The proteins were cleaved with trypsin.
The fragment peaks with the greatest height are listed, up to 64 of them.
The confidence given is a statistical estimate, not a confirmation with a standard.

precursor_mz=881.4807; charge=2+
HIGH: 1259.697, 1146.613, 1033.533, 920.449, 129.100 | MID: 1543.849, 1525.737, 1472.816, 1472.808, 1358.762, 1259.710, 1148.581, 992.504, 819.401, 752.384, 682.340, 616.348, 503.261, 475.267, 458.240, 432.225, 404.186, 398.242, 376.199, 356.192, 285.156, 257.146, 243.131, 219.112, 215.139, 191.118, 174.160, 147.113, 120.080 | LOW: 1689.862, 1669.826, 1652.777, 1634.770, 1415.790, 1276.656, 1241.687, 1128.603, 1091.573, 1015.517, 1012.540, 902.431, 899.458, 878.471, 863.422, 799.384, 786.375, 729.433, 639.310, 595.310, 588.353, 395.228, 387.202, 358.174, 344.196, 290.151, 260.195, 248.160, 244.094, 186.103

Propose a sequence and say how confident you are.
* AFAGGVIIITHSAEFTK (confidence 99%)

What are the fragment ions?
- 120.080: imm. F
- 147.113: y1
- 191.118: a2
- 215.139: int(IT)
- 219.112: b2
- 248.160: y2
- 285.156: int(AGGV)
- 290.151: b3
- 395.228: y3
- 475.267: a6
- 503.261: b6
- 588.353: a7
- 595.310: y5
- 616.348: b7
- 682.340: y6
- 729.433: b8
- 819.401: y7
- 902.431: y8-H2O
- 920.449: y8
- 1015.517: y9-H2O
- 1033.533: y9
- 1128.603: y10-H2O
- 1146.613: y10
- 1241.687: y11-H2O
- 1259.697: y11
- 1358.762: y12
- 1415.790: y13
- 1472.808: y14
- 1543.849: y15

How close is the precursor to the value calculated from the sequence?
The error is +0.4 ppm, given a calculated m/z of 881.4803.

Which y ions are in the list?
y1, y2, y3, y5, y6, y7, y8, y9, y10, y11, y12, y13, y14 and y15.